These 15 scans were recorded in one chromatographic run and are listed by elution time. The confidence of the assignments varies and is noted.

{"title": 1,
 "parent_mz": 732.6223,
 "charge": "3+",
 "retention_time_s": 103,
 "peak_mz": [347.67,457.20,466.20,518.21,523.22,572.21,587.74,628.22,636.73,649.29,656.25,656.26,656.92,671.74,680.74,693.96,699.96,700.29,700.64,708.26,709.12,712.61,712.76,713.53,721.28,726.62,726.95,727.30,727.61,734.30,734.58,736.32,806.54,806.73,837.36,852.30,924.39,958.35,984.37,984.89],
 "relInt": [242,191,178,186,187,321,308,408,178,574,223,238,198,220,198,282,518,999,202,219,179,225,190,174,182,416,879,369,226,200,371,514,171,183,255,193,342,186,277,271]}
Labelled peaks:
- 700.29: prec-H3PO4³⁺ 13C
- 726.95: prec-NH3³⁺
- 649.29: y6
- 699.96: prec-H3PO4³⁺
- 736.32: y7
- 726.62: prec-H2O³⁺
- 628.22: b10-NH3²⁺
- 924.39: y9
- 572.21: b9²⁺
- 587.74: b10-H3PO4²⁺
- 837.36: y8
- 656.25: y17³⁺
- 671.74: b11-NH3²⁺
- 523.22: b9-H3PO4²⁺
- 518.21: y10-H2O²⁺
- 466.20: b8-H3PO4²⁺
- 636.73: b10²⁺
Possible peptides:
- TQHKDHS[Phospho]DNESTSSENSGR [about even]
- T[Phospho]QHKDHSDNESTSSENSGR [less likely]
These differ only in where the modification sits.
Neutral mass: 2194.845 Da

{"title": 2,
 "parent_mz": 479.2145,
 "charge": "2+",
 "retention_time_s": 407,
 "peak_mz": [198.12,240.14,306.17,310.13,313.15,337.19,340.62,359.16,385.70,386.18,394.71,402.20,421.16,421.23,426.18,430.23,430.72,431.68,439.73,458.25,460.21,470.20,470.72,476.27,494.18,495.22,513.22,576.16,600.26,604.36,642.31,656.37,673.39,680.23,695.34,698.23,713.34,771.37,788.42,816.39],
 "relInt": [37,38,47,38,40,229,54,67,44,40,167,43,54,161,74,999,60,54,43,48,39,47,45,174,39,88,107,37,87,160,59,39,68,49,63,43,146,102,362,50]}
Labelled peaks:
- 430.23: prec-H3PO4²⁺
- 788.42: y7-H3PO4
- 337.19: y6-H3PO4²⁺
- 476.27: y4
- 394.71: y7-H3PO4²⁺
- 604.36: y5
- 713.34: b7-H3PO4
- 513.22: b5-H3PO4
- 771.37: y6
- 600.26: b6-H3PO4
- 673.39: y6-H3PO4
- 340.62: b6-H2O²⁺
- 680.23: b6-H2O
- 458.25: y4-H2O
- 470.20: prec-H2O²⁺
- 698.23: b6
- 386.18: y6²⁺
Possible peptides:
- ADS[Phospho]KESLK [almost certain]
Modified residues: phosphorylation on S3
Monoisotopic mass: 956.4216 Da
Precursor mass error: -7.5 ppm
Share of listed intensity explained: 70%
Cleavages seen: 4 of 7
Neutral mass: 956.414 Da

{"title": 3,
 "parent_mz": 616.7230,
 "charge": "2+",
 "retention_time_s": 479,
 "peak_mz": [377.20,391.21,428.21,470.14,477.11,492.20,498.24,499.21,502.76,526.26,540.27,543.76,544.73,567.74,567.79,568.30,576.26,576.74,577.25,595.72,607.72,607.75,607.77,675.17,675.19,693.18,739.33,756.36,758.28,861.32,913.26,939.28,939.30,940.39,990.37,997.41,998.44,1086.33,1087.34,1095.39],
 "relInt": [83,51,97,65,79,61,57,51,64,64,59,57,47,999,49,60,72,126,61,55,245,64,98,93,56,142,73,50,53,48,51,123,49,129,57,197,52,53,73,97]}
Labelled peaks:
- 567.74: prec-H3PO4²⁺
- 607.72: prec-H2O²⁺
- 997.41: y9-H3PO4
- 693.18: b6
- 940.39: y8-H3PO4
- 1095.39: y9
- 675.17: b6-H2O
- 377.20: y3
- 477.11: b4
- 470.14: b8-H2O²⁺
- 540.27: y4
- 758.28: b7-H3PO4
- 1086.33: b9
- 499.21: y9-H3PO4²⁺
- 939.30: b8-H2O
Possible peptides:
- HGS[Phospho]DSEYTEK [highly likely]
- HGSDS[Phospho]EYTEK [less likely]
These differ only in where the modification sits.
Modified residues: phosphorylation on S3
Monoisotopic mass: 1231.4394 Da
Precursor mass error: -6.5 ppm
Share of listed intensity explained: 59%
Cleavages seen: 5 of 9
Neutral mass: 1231.431 Da

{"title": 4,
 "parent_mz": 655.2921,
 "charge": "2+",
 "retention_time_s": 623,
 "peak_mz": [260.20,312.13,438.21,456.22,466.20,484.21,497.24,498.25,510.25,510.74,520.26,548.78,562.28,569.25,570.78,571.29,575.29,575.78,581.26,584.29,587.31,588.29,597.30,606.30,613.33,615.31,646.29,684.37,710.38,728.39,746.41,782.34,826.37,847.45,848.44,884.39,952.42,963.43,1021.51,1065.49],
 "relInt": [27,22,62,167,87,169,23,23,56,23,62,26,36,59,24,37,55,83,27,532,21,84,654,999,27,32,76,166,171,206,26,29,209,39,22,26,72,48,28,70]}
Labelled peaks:
- 606.30: prec-H3PO4²⁺
- 826.37: y7
- 728.39: y7-H3PO4
- 484.21: b5
- 456.22: a5
- 466.20: b5-H2O
- 646.29: prec-H2O²⁺
- 952.42: b10-H3PO4
- 1065.49: b11-H3PO4
- 520.26: y10-H3PO4²⁺
- 569.25: y10²⁺
- 963.43: y8
- 782.34: b8
- 260.20: y2
- 570.78: y11-H3PO4²⁺
- 312.13: internal SSH
Possible peptides:
- ATSSHPNSTS[Phospho]LK [more likely than not]
- ATSSHPNST[Phospho]SLK [less likely]
These differ only in where the modification sits.
Neutral mass: 1308.570 Da

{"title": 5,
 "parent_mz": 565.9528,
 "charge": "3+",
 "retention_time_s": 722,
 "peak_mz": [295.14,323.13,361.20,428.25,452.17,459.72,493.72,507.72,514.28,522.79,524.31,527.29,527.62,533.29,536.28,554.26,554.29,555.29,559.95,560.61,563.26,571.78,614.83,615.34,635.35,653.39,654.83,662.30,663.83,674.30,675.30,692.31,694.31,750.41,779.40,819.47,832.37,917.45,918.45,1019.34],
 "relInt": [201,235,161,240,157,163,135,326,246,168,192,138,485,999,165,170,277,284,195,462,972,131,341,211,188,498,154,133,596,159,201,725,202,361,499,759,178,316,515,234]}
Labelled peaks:
- 533.29: prec-H3PO4³⁺
- 563.26: y10-NH3²⁺
- 819.47: y8-H3PO4
- 663.83: y12²⁺
- 779.40: b8
- 653.39: y6
- 614.83: y12-H3PO4²⁺
- 917.45: y8
- 554.29: b6
- 428.25: y4
- 559.95: prec-H2O³⁺
- 635.35: internal PKPSPQ
- 522.79: y10-H3PO4²⁺
- 536.28: b6-H2O
- 571.78: y10²⁺
Possible peptides:
- GSPKPSPQPS[Phospho]PKPSPK [highly likely]
Modified residues: phosphorylation on S10
Monoisotopic mass: 1694.8393 Da
Precursor mass error: -1.6 ppm
Share of listed intensity explained: 50%
Cleavages seen: 5 of 15
Neutral mass: 1694.837 Da

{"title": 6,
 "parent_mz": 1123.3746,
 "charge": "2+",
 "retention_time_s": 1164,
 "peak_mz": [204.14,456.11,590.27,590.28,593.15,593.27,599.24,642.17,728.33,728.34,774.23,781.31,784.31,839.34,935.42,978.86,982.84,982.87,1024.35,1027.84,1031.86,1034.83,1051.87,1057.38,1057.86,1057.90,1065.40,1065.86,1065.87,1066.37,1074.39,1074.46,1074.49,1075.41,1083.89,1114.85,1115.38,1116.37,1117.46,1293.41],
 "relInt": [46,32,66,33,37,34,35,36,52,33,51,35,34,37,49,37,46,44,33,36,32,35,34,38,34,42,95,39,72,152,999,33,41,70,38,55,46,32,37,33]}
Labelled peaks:
- 1074.39: prec-H3PO4²⁺
- 1066.37: y17²⁺
- 1114.85: prec-NH3²⁺
- 774.23: b7-H3PO4
- 982.87: y16²⁺
- 839.34: y7-NH3
- 1057.86: y17-NH3²⁺
- 590.28: y5
Possible peptides:
- NS[Phospho]C[Carbamidomethyl]EGEDEEEMEHQEEGK [about even]
Neutral mass: 2244.735 Da

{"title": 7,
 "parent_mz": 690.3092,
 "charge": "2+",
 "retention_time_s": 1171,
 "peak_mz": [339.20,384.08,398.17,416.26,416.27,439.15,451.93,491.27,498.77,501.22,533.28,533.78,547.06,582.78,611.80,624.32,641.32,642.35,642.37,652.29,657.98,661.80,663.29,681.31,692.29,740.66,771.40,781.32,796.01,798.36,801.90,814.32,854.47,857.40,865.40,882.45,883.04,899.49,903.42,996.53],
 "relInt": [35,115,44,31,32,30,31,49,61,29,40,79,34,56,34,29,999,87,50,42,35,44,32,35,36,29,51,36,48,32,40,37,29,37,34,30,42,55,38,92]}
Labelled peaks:
- 641.32: prec-H3PO4²⁺
- 384.08: b3
- 996.53: y8
- 642.35: y5
- 498.77: y8²⁺
- 899.49: y7
- 771.40: y6
- 533.28: y9-H3PO4²⁺
- 681.31: prec-H2O²⁺
- 416.26: y3
- 882.45: y7-NH3
Possible peptides:
- SES[Phospho]PKEPEQLR [more likely than not]
- S[Phospho]ESPKEPEQLR [less likely]
These differ only in where the modification sits.
Neutral mass: 1378.604 Da

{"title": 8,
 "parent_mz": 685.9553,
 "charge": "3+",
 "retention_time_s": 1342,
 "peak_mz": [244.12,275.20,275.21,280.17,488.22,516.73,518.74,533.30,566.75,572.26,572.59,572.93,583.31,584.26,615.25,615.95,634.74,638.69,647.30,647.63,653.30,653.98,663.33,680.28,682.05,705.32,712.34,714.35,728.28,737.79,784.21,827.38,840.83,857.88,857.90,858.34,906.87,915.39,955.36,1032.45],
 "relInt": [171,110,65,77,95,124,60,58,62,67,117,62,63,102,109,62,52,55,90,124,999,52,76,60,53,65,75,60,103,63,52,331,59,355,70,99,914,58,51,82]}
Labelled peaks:
- 653.30: prec-H3PO4³⁺
- 906.87: y15²⁺
- 857.88: y15-H3PO4²⁺
- 827.38: b7
- 244.12: b2
- 516.73: y9-H3PO4²⁺
- 615.25: y10²⁺
- 728.28: y12-H2O²⁺
- 584.26: b11-H3PO4²⁺
- 858.34: y14²⁺
- 488.22: y8-H3PO4²⁺
- 1032.45: y9-H3PO4
- 712.34: b6
- 275.21: y2
- 583.31: b5
- 680.28: prec-NH3³⁺
- 533.30: y4
- 955.36: b16²⁺
Possible peptides:
- DKPEIEDVGS[Phospho]DEEEEKK [almost certain]
Modified residues: phosphorylation on S10
Monoisotopic mass: 2054.8569 Da
Precursor mass error: -6.2 ppm
Share of listed intensity explained: 71%
Cleavages seen: 8 of 16
Neutral mass: 2054.844 Da

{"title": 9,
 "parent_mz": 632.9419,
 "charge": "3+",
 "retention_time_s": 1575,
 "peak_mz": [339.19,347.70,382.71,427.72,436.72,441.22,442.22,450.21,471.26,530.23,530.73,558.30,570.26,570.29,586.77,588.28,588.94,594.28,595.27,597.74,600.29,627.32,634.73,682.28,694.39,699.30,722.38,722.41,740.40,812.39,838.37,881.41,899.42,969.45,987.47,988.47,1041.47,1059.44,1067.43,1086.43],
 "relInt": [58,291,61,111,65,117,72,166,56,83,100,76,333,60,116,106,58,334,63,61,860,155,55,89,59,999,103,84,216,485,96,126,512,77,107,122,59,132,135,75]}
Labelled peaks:
- 699.30: y5
- 600.29: prec-H3PO4³⁺
- 899.42: y7
- 812.39: y6
- 570.26: y4
- 740.40: b7-H3PO4
- 450.21: y7²⁺
- 627.32: b6-H3PO4
- 1067.43: b9-H2O
- 1059.44: y8
- 881.41: y7-H2O
- 988.47: b9-H3PO4 13C
- 441.22: y3
- 586.77: y9²⁺
- 987.47: b9-H3PO4
- 530.73: y8²⁺ 13C
- 838.37: b7
- 682.28: y5-NH3
- 530.23: y8²⁺
- 558.30: b5
- 471.26: b4
Possible peptides:
- RLSNSS[Phospho]LC[Carbamidomethyl]SIEEEHR [more likely than not]
- RLSNS[Phospho]SLC[Carbamidomethyl]SIEEEHR [less likely]
These differ only in where the modification sits.
Neutral mass: 1895.804 Da

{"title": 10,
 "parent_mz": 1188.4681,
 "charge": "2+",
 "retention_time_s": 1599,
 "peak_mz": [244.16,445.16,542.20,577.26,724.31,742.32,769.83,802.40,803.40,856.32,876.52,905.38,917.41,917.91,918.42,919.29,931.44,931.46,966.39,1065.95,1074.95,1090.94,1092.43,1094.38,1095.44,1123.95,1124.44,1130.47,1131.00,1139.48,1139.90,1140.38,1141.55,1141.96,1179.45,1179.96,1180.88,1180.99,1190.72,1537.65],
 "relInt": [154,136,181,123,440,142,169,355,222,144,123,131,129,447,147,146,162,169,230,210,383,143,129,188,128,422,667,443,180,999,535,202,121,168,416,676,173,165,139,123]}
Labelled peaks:
- 1139.48: prec-H3PO4²⁺
- 1179.96: prec-NH3²⁺
- 1124.44: y19²⁺ 13C
- 724.31: b7-H2O
- 1123.95: y19²⁺
- 1179.45: prec-H2O²⁺
- 1074.95: y19-H3PO4²⁺
- 802.40: y7
- 966.39: y16²⁺
- 542.20: b5
- 931.44: y8
- 742.32: b7
- 445.16: b4
- 905.38: b8
- 917.41: y16-H3PO4²⁺
- 1095.44: y18²⁺
- 577.26: y5
Possible peptides:
- EGEEPTVYS[Phospho]DEEEPKDESAR [highly likely]
Modified residues: phosphorylation on S9
Monoisotopic mass: 2374.9326 Da
Precursor mass error: -4.6 ppm
Share of listed intensity explained: 55%
Cleavages seen: 9 of 19
Neutral mass: 2374.922 Da

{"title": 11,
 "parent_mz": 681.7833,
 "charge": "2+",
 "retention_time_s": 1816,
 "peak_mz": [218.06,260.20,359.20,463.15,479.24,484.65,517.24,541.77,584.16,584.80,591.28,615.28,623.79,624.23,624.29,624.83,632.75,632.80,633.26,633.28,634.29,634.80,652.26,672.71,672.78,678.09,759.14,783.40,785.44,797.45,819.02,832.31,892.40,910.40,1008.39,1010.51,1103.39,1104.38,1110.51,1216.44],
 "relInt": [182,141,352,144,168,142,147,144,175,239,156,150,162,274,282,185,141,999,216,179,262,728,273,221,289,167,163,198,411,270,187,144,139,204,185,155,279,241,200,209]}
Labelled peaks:
- 632.80: prec-H3PO4²⁺
- 785.44: y7
- 672.78: prec-H2O²⁺
- 1103.39: b9
- 1216.44: b10
- 260.20: y2
Possible peptides:
- RSS[Phospho]S[Phospho]PAELDLK [about even]
- RS[Phospho]SS[Phospho]PAELDLK [less likely]
- RS[Phospho]S[Phospho]SPAELDLK [less likely]
These differ only in where the modification sits.
Neutral mass: 1361.552 Da

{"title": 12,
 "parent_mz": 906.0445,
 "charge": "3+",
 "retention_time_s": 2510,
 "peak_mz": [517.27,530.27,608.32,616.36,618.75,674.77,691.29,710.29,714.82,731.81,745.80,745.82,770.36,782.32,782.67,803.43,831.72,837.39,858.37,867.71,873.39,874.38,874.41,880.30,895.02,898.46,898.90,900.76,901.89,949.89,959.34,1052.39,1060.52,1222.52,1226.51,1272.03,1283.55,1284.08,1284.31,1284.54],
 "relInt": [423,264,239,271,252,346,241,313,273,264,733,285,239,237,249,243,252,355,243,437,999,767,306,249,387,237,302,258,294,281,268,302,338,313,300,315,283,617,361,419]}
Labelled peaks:
- 873.39: prec-H3PO4³⁺
- 745.80: b15²⁺
- 517.27: y4
- 674.77: b13²⁺
- 710.29: b14²⁺
- 1222.52: b24-H3PO4²⁺
- 1226.51: y10
- 530.27: y9²⁺
Possible peptides:
- M[Oxidation]KPPAAC[Carbamidomethyl]AGDM[Oxidation]ADAAS[Phospho]PC[Carbamidomethyl]SVVNDLR [more likely than not]
- M[Oxidation]KPPAAC[Carbamidomethyl]AGDM[Oxidation]ADAASPC[Carbamidomethyl]S[Phospho]VVNDLR [less likely]
These differ only in where the modification sits.
Neutral mass: 2715.112 Da

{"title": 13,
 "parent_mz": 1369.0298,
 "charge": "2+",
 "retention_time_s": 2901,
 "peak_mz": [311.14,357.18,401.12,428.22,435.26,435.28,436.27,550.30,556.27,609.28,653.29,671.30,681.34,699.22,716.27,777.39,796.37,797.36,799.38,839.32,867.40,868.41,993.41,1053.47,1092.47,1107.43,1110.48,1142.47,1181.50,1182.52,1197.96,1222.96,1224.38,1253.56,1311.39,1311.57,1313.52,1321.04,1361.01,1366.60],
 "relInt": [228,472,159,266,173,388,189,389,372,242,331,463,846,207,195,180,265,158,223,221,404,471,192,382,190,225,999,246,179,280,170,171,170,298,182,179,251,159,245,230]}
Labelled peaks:
- 1110.48: y10
- 681.34: y5
- 357.18: b3
- 671.30: b6
- 867.40: y7
- 550.30: y4
- 435.28: y3
- 1053.47: y9
- 556.27: b5
- 653.29: b6-H2O
- 428.22: b4
- 796.37: y6
- 1366.60: y14
- 1092.47: y10-H2O
Possible peptides:
- VQEAQDSDSDS[Phospho]EGGAAGGEADMDFLR [about even]
- VQEAQDSDS[Phospho]DSEGGAAGGEADMDFLR [less likely]
- VQEAQDS[Phospho]DSDSEGGAAGGEADMDFLR [less likely]
These differ only in where the modification sits.
Neutral mass: 2736.045 Da

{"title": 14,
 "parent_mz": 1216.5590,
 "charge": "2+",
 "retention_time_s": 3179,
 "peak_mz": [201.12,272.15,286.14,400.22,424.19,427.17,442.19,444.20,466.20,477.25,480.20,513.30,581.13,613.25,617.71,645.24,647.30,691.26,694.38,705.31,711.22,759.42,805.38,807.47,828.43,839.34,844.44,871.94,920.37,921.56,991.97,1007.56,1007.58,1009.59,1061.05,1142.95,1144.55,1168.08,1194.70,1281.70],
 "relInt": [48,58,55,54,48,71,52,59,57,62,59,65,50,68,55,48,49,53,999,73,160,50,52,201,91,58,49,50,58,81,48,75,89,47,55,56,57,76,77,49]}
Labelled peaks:
- 694.38: y6
- 807.47: y7
- 711.22: b6
- 1007.58: y9
- 613.25: b6-H3PO4
- 477.25: internal PHLE
- 201.12: y2-NH3
Possible peptides:
- EGS[Phospho]LEDPQTDSSVSLLPHLEAK [about even]
- EGSLEDPQTDSS[Phospho]VSLLPHLEAK [less likely]
- EGSLEDPQTDS[Phospho]SVSLLPHLEAK [less likely]
These differ only in where the modification sits.
Neutral mass: 2431.103 Da

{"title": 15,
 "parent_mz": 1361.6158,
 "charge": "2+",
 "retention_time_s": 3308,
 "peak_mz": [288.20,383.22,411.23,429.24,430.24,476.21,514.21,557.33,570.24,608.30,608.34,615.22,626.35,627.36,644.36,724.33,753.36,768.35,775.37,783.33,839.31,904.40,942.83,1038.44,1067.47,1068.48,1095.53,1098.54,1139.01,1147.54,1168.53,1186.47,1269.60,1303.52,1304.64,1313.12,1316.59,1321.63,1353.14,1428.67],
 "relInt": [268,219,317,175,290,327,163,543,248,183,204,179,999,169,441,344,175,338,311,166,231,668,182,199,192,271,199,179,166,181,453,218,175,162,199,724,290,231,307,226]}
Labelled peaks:
- 626.35: b6-H2O
- 904.40: y8
- 557.33: b5
- 1168.53: y10
- 644.36: b6
- 411.23: b4-H2O
- 775.37: y7
- 1428.67: y12
- 1067.47: y9
- 1098.54: y19-H3PO4²⁺
- 429.24: b4
- 1139.01: y19-NH3²⁺
Possible peptides:
- VVTEKSPT[Phospho]DWALFTYEGNSNDIR [about even]
- VVTEKS[Phospho]PTDWALFTYEGNSNDIR [about even]
These differ only in where the modification sits.
Neutral mass: 2721.217 Da

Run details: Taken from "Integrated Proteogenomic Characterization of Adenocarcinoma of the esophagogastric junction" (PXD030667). Organism of origin: Homo sapiens. Proteogenomic study of adenocarcinoma of the esophagogastric junction (AEG), profiling the proteome and phosphoproteome of tumor tissues and paired normal adjacent tissues from 103 untreated patients. Tumor versus normal differences and proteomic subtypes of tumors were examined. Tissue ground in liquid nitrogen, Triton X-100 lysis, TCA precipitation, trypsin digestion; IMAC phosphopeptide enrichment for phosphoproteome; nanoElute nanoLC on 25 cm C18 column, timsTOF Pro in PASEF mode. The peptides result from digestion with trypsin.